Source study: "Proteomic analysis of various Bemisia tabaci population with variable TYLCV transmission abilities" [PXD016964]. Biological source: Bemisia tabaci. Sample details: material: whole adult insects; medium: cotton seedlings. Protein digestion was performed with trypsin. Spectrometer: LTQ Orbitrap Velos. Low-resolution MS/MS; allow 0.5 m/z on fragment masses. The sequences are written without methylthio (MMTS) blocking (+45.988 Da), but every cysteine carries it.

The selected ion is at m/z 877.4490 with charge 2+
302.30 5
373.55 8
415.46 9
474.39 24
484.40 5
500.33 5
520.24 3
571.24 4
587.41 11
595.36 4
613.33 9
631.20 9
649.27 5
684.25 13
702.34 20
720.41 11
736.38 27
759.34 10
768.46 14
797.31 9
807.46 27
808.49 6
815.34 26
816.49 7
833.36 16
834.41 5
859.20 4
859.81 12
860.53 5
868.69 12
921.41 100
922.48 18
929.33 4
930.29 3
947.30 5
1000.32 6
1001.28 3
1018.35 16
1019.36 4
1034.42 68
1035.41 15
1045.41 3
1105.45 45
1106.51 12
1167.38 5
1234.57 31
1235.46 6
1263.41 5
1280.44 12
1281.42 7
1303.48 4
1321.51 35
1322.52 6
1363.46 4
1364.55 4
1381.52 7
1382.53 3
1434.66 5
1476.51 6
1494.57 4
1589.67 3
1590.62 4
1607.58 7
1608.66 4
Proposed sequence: SMTLSEAINACLTILK, probability 0.99
Modifications: only the fixed ones | Molecular formula: C74H132N18O24S3 | Calculated mass: 1752.8824 Da | Precursor mass error: +0.6 ppm | Cleavages seen: 14 of 15 | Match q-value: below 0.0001 | Protein: Proteasome subunit alpha type (BEMITA_LOCUS10551, A0A9P0AHK7) | Measured neutral mass: 1752.883 Da | Residues the ladder does not order: S1-M2
Fragment assignments: y4 at 474.39; y5 at 587.41; y6 at 736.38; y7 at 807.46; y8 at 921.41; y9 at 1034.42; y10 at 1105.45; y11 at 1234.57; y12 at 1321.51; y13 at 1434.66; y14 2+ at 768.46; b5 at 520.24; b6 at 649.27; b7 at 720.41; b8 at 833.36; b9 at 947.30; b10 at 1018.35; b11 at 1167.38; b12 at 1280.44; b13 at 1381.52; b14 at 1494.57; b15 at 1607.58; y12-H2O at 1303.48; y14-H2O 2+ at 759.34; b6-H2O at 631.20; b7-H2O at 702.34; b8-H2O at 815.34; b9-H2O at 929.33; b10-H2O at 1000.32; b12-NH3 at 1263.41; b13-H2O at 1363.46; b13-NH3 at 1364.55; b14-H2O at 1476.51; b15-H2O at 1589.67; b15-NH3 at 1590.62; prec-H2O 2+ at 868.69; y7 isotope at 808.49; b8-H2O isotope at 816.49; b8 isotope at 834.41; y8 isotope at 922.48; b10 isotope at 1019.36; y9 isotope at 1035.41; y10 isotope at 1106.51; y11 isotope at 1235.46; b12 isotope at 1281.42; y12 isotope at 1322.52; b13 isotope at 1382.53; b15 isotope at 1608.66